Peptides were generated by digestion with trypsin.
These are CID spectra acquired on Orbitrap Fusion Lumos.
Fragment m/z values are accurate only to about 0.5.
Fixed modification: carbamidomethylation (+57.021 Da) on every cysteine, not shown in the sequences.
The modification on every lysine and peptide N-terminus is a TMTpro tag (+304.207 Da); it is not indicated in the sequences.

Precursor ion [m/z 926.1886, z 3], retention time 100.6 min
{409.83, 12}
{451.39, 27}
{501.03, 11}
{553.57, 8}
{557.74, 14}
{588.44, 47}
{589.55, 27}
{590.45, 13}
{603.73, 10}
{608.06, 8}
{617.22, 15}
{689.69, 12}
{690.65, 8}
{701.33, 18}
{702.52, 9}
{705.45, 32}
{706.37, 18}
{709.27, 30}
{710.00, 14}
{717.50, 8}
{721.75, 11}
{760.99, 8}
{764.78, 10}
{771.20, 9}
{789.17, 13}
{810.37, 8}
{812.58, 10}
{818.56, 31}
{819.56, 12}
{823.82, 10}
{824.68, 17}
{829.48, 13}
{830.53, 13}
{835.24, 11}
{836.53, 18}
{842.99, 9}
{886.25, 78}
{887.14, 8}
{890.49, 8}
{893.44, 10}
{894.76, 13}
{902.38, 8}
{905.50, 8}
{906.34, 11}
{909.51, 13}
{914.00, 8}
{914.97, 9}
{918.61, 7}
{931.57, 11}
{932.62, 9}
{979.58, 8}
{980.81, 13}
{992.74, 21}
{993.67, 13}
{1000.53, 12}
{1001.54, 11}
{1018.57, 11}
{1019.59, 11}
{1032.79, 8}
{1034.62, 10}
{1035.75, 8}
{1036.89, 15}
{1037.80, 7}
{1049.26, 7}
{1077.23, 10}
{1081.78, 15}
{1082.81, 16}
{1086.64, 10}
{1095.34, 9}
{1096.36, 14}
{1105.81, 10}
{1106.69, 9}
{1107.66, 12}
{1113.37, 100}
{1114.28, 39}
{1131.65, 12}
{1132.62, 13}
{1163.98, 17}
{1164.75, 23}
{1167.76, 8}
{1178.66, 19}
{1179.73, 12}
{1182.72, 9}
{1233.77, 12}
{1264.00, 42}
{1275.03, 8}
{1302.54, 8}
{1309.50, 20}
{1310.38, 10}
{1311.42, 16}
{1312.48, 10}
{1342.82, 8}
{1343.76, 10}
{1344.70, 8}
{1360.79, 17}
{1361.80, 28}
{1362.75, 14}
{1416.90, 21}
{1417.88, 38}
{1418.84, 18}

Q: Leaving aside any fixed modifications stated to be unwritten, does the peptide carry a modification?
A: No modification to report.

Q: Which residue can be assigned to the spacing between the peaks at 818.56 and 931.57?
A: The separation is 113.01, consistent with leucine or isoleucine (L/I) at residue mass 113.08.

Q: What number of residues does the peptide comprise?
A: 19 residues in total.

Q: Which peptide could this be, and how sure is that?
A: GNNDILSITQPDVIYQIHK
Estimated confidence: confident, 99%

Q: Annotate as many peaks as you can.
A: {"y_1": 451.39, "y_6(2+)": 553.57, "y_2": 588.44, "b_9-H2O(2+)": 608.06, "b_4": 705.45, "b_4+i": 706.37, "y_9(2+)": 709.27, "y_4-NH3": 812.58, "b_5": 818.56, "b_5+i": 819.56, "y_11(2+)": 823.82, "y_4": 829.48, "b_13(2+)": 836.53, "b_6": 931.57, "y_5": 992.74, "y_5+i": 993.67, "b_7": 1018.57, "y_15(2+)": 1036.89, "b_17(2+)": 1095.34, "y_6": 1105.81, "b_8": 1131.65, "b_18(2+)": 1163.98, "b_10-H2O": 1342.82, "b_10": 1360.79, "y_9": 1416.90}

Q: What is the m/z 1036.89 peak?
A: The identity of the m/z 1036.89 peak is y_15(2+): the last 15 residues (ILSITQPDVIYQIHK), charge 2+.